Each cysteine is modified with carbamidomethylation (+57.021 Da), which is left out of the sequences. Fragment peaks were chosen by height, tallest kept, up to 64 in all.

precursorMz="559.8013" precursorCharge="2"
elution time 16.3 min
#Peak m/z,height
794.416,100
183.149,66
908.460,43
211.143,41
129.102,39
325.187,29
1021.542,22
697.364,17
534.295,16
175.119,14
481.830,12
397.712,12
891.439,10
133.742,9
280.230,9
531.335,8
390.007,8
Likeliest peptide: PLNPYGSSKR
Confidence in the match: confident
Not ruled out: none in contention
Calculated mass: 1117.5880 Da | Mass error: +0.0 ppm | Share of listed intensity explained: 81% | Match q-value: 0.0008 | Precursor neutral mass: 1117.588 Da | Peptide ends: one end was not made by the enzyme
Peak assignments:
175.119  y1
183.149  a2
211.143  b2
325.187  b3
397.712  y7²⁺
534.295  y5
697.364  y6
794.416  y7
891.439  y8-NH3
908.460  y8
1021.542  y9

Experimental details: Experimental condition: organism: Plasmodium falciparum. Digestion: trypsin. Fragmentation technique: HCD.